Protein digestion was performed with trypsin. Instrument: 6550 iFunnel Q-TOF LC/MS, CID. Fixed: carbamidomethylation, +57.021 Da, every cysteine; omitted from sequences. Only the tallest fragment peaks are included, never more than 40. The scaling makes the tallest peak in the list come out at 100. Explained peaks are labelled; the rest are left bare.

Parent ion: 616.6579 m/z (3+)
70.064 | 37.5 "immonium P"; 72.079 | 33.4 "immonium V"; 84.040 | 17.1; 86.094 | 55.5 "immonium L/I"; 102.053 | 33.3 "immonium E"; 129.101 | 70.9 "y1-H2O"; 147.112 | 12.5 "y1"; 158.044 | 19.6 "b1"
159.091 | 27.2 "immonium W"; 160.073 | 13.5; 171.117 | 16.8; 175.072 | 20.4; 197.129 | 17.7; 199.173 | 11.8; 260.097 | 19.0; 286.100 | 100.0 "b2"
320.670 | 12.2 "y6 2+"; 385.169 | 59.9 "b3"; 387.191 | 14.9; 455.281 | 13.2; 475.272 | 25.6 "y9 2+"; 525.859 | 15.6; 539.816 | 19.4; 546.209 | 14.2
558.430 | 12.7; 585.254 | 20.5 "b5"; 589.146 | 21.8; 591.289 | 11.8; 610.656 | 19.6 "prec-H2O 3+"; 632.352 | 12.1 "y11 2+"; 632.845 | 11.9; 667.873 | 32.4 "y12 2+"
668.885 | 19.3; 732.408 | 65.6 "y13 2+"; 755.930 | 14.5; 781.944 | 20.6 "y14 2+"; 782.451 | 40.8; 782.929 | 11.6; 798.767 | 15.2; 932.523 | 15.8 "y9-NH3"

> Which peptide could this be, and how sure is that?
- [Formyl]-EQVEAWKPIVDAVHAK (90%)

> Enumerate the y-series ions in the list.
y1, y6, y9, y11, y12, y13 and y14.

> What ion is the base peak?
The ion observed at m/z 286.100 is b2. It represents the first 2 residues (EQ), charge 1+.